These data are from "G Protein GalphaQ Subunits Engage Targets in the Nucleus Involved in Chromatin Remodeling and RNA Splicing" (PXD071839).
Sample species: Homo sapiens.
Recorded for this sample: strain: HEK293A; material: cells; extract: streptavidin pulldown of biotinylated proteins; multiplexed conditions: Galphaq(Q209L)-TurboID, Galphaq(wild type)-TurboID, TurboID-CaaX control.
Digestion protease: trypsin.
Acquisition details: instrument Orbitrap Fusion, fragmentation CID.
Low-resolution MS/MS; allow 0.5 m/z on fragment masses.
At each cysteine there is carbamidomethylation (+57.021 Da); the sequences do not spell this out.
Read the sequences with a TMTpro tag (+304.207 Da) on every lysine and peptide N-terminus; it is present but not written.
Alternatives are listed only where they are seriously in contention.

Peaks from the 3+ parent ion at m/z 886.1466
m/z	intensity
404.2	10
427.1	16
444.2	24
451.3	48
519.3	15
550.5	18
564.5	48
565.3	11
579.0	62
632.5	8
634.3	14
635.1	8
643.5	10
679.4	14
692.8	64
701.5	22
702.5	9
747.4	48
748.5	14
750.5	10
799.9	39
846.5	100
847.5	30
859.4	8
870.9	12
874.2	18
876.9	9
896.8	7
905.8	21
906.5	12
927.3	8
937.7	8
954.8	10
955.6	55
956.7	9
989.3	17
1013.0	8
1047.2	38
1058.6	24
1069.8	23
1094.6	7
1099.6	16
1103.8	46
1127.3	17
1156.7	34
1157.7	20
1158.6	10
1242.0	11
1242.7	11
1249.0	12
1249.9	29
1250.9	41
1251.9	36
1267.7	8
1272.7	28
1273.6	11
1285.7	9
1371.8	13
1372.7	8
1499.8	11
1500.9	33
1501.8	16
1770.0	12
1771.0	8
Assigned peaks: b5 at 846.5; y9(2+) at 692.8; y7(2+) at 579.0; y14(2+) at 955.6; b4 at 747.4; y1 at 451.3; y2 at 564.5; b17(2+) at 1103.8; y11(2+) at 799.9; b16(2+) at 1047.2; y7 at 1156.7; b11 at 1500.9; b5 iso1 at 847.5; b9 at 1272.7; y4(2+) at 444.2; b7 at 1058.6; y16(2+) at 1069.8; y3 at 701.5; y13(2+) at 905.8; y6(2+) at 550.5; y17(2+) at 1127.3; y6 at 1099.6; b11 iso1 at 1501.8; b2 at 519.3; b4 iso1 at 748.5; b10 at 1371.8; b14 at 1770.0; y2 iso1 at 565.3; b9 iso1 at 1273.6; y10 at 1499.8; y10(2+) at 750.5; y8(2+) at 643.5; b1 at 404.2; y3 iso1 at 702.5; y8 at 1285.7; b10 iso1 at 1372.7; y8-H2O at 1267.7; b3 at 632.5; y15(2+) at 1013.0; b14 iso1 at 1771.0; b17-H2O(2+) at 1094.6; y13-H2O(2+) at 896.8
Proposed peptide: VDIDVPDVDVQ(+0.98)GPDWHLK
Reliability: secure
Mods: deamidation on Q11
Molecular formula: C108[13C]14H188N24[15N]4O37
Monoisotopic mass: 2655.4041 Da
Error: +5.2 ppm
Explained intensity: 76%
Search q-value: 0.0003
Neutral mass: 2655.418 Da